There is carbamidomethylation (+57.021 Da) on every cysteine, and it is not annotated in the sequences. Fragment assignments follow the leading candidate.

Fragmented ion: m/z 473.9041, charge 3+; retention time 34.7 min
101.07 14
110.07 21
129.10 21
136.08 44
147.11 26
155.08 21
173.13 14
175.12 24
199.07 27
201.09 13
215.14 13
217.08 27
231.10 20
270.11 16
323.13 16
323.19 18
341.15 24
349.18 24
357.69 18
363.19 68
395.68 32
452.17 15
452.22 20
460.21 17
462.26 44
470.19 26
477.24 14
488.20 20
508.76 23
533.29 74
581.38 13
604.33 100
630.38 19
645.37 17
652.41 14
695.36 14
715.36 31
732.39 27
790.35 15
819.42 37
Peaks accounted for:
147.11: y1 +K
363.19: y3 +SE
462.26: y4 +V
533.29: y5 +A
604.33: y6 +A
732.39: y7 +Q
819.42: y8 +S
201.09: b2 +EA
488.20: b5 +ASE
129.10: y1-H2O
715.36: y7-NH3
357.69: y7-H2O++
341.15: b4-H2O
470.19: b5-H2O
199.07: int(SE-H2O)
217.08: int(SE)
101.07: imm Q
Matches:
  EAASELSQAAVSEK 98%
Calculated monoisotopic mass: 1418.6889 Da | Backbone bonds with an ion: 9 of 13 | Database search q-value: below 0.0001 | Protein match: Nucleolar protein 56 (TGME49_247470, A0A125YGZ7) | Species: Toxoplasma gondii | Stretches of unproven order: E1-A2, A3-E5, S12-E13

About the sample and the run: The sample was prepared from Toxoplasma gondii ME49. Sample conditions: strain: ME49; extract: in-gel tryptic digest. Peptides were produced with trypsin as the protease. Acquisition instrument: Orbitrap Eclipse.